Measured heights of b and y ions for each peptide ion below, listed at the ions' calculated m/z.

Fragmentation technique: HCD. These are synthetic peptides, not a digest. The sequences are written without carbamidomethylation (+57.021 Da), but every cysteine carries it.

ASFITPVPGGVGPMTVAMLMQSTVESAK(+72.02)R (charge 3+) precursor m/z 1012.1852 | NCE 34
[
- 159.076:14 (b(2))
- 175.119:291 (y(1))
- 306.145:326 (b(3))
- 375.235:176 (y(2))
- 419.229:229 (b(4))
- 446.272:195 (y(3))
- 475.251:39 (y(8)^2+)
- 520.277:477 (b(5))
- 533.304:661 (y(4))
- 617.329:65 (b(6))
- 662.347:656 (y(5))
- 716.398:290 (b(7))
- 761.415:407 (y(6))
- 813.451:14 (b(8))
- 862.463:495 (y(7))
- 870.472:12 (b(9))
- 927.493:20 (b(10))
- 949.495:999 (y(8))
- 976.486:60 (y(17)^2+)
- 1026.562:72 (b(11))
- 1077.553:757 (y(9))
- 1083.583:71 (b(12))
- 1111.552:126 (y(21)^2+)
- 1160.079:135 (y(22)^2+)
- 1208.594:795 (y(10))
- 1209.613:542 (y(23)^2+)
- 1258.140:10 (y(24)^2+)
- 1308.663:43 (y(25)^2+)
- 1311.677:20 (b(14))
- 1321.678:320 (y(11))
- 1412.724:25 (b(15))
- 1438.740:23 (y(27)^2+)
- 1452.719:235 (y(12))
- 1511.793:13 (b(16))
- 1523.756:269 (y(13))
- 1582.830:36 (b(17))
- 1622.824:74 (y(14))
- 1713.870:15 (b(18))
- 1723.872:43 (y(15))
- 1826.954:6 (b(19))
- 1854.912:9 (y(16))
- 1951.965:21 (y(17))
]

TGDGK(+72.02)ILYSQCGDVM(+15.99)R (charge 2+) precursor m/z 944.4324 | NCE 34
[
- 159.076:131 (b(2))
- 175.119:798 (y(1))
- 274.103:373 (b(3))
- 331.125:158 (b(4))
- 421.223:232 (y(3))
- 531.241:999 (b(5))
- 644.325:386 (b(6))
- 757.409:179 (b(7))
]

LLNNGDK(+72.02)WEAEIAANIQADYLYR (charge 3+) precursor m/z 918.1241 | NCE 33
[
- 175.119:865 (y(1))
- 227.175:282 (b(2))
- 338.182:191 (y(2))
- 341.218:147 (b(3))
- 451.266:102 (y(3))
- 571.777:129 (b(9)^2+)
- 607.296:134 (b(10)^2+)
- 614.330:382 (y(4))
- 671.817:125 (b(11)^2+)
- 729.357:173 (y(5))
- 800.394:610 (y(6))
- 827.426:141 (b(7))
- 928.452:999 (y(7))
- 1012.508:242 (b(18)^2+)
- 1013.505:290 (b(8))
- 1041.536:334 (y(8))
- 1142.548:228 (b(9))
- 1155.579:538 (y(9))
- 1206.577:530 (y(20)^2+)
- 1226.616:479 (y(10))
- 1297.654:236 (y(11))
- 1342.627:373 (b(11))
]

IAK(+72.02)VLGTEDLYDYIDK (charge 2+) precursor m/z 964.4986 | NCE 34
[
- 147.113:60 (y(1))
- 185.128:64 (b(2))
- 262.140:117 (y(2))
- 375.224:49 (y(3))
- 385.245:999 (b(3))
- 484.313:144 (b(4))
- 538.287:202 (y(4))
- 587.269:12 (y(9)^2+)
- 597.397:12 (b(5))
- 653.314:159 (y(5))
- 816.377:118 (y(6))
- 929.461:87 (y(7))
- 1044.488:58 (y(8))
- 1173.531:60 (y(9))
- 1274.579:78 (y(10))
- 1331.600:364 (y(11))
- 1444.684:335 (y(12))
- 1543.753:105 (y(13))
- 1743.869:12 (y(14))
]

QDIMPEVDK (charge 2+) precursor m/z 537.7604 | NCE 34
[
- 147.113:913 (y(1))
- 244.093:337 (b(2))
- 262.140:188 (y(2))
- 357.177:96 (b(3))
- 361.208:208 (y(3))
- 490.251:56 (y(4))
- 587.304:999 (y(5))
- 718.344:213 (y(6))
- 831.428:110 (y(7))
]